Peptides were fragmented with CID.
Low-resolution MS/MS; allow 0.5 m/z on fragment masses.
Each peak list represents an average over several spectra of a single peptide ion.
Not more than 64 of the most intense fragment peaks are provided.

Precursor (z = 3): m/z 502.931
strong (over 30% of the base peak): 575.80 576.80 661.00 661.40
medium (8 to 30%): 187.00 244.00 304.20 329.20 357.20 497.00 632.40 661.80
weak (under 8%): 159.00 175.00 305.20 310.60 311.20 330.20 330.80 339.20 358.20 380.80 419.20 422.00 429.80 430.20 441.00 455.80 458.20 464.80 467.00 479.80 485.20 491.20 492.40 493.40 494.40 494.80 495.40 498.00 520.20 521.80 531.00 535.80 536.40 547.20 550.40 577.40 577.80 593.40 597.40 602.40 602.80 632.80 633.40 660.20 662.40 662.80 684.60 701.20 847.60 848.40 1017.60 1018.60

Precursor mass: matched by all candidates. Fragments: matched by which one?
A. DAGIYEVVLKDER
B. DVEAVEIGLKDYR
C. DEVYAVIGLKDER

(A)

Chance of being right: 99%
Ions assigned: 159.00 a2, 187.00 b2, 244.00 b3, 304.20 y2, 329.20 a4, 339.20 b4-H2O, 357.20 b4, 358.20 b4 M+1, 419.20 y3, 429.80 y7 2+, 494.40 y8 2+, 497.00 prec-H2O 3+, 520.20 b5, 547.20 y4, 575.80 y9 2+, 602.40 b11 2+, 632.40 y10 2+, 661.00 y11 2+, 847.60 b8, 848.40 b8 M+1